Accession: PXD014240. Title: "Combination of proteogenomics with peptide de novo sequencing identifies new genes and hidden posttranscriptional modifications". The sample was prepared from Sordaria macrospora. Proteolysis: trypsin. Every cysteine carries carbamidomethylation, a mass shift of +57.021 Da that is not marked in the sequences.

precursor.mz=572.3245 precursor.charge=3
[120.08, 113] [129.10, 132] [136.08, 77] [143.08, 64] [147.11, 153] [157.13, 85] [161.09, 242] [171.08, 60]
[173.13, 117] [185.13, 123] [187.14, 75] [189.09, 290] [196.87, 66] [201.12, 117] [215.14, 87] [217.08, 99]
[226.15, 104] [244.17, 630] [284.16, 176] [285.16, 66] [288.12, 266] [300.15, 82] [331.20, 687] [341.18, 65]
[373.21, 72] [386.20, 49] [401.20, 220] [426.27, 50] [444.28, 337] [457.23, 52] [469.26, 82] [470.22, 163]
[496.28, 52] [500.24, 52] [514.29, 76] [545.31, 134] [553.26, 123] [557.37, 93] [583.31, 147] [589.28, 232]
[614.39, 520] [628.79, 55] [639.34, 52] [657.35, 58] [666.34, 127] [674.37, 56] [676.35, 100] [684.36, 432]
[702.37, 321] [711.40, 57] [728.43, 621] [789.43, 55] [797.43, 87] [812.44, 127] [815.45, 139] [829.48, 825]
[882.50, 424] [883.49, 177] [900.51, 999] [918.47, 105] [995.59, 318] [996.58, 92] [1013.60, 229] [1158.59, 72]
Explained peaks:
147.11,y1+ +K
244.17,y2+ +P
331.20,y3+ +S
444.28,y4+ +I
557.37,y5+ +I
614.39,y6+ +G
728.43,y7+ +N
829.48,y8+ +T
900.51,y9+ +A
1013.60,y10+ +L
189.09,b2+ +TS
589.28,b6+
702.37,b7+ +L
815.45,b8+ +L
129.10,y1-H2O+
226.15,y2-H2O+
426.27,y4-H2O+
711.40,y7-NH3+
882.50,y9-H2O+
883.49,y9-NH3+
995.59,y10-H2O+
996.58,y10-NH3+
171.08,b2-H2O+
284.16,b3-H2O+
500.24,b5-H2O+
684.36,b7-H2O+
161.09,a2+
674.37,a7+
157.13,int AL-CO
173.13,int SL-CO
185.13,int AL
187.14,int LT-CO
201.12,int SL
215.14,int LT
217.08,int TD
285.16,int NGI
288.12,int TDA
300.15,int DAL
386.20,int TNGI
401.20,int LTDA
Proposed peptide: TSLTDALLATNGIISPK
Match probability: 0.99
Next best: none close
Formula: C75H131N19O26
Calculated monoisotopic mass: 1713.9513 Da
Backbone bonds with an ion: 12 of 16
From protein: Ribosome assembly protein 1 (SMACR_00094, A0A8S8ZSA5)
Likely interfering peptide: YGKDDDHIAQIIELMGPFPK, charge 4, m/z 572.54; its peaks: y5+ 545.31, y6+ 676.35, y7+ 789.43, y8+ 918.47